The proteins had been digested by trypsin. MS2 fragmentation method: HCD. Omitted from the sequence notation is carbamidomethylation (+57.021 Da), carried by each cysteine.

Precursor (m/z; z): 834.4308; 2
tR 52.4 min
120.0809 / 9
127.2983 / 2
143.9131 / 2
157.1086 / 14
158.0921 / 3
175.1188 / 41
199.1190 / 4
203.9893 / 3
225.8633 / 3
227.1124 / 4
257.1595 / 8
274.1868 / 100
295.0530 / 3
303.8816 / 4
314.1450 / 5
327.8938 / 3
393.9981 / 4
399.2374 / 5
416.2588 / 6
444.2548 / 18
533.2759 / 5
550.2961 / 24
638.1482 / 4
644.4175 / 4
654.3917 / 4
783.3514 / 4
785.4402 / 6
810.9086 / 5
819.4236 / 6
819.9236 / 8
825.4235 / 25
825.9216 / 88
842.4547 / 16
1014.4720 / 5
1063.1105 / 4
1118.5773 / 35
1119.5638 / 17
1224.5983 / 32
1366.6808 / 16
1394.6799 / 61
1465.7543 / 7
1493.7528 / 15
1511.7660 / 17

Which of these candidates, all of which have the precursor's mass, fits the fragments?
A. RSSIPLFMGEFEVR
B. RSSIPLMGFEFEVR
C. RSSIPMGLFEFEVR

Final answer: B, RSSIPLMGFEFEVR. Series b and y, matched ions: 11 for A, 13 for B and 10 for C.

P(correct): 99%
Fragment annotation: y_2 at 274.1868, prec-NH3²⁺ at 825.9216, b_12 at 1394.6799, y_1 at 175.1188, b_10 at 1118.5773, y_10 at 1224.5983, prec-H2O²⁺ at 825.4235, y_4 at 550.2961, b_4 at 444.2548, y_13 at 1511.7660, b_8 at 842.4547, a_12 at 1366.6808, b_13 at 1493.7528, y_1-H2O at 157.1086, immonium F at 120.0809, y_2-NH3 at 257.1595, a_13 at 1465.7543, a_4 at 416.2588, b_7 at 785.4402, y_8 at 1014.4720, b_3-NH3 at 314.1450, y_4-NH3 at 533.2759, b_6 at 654.3917, b_2-NH3 at 227.1124, y_1-NH3 at 158.0921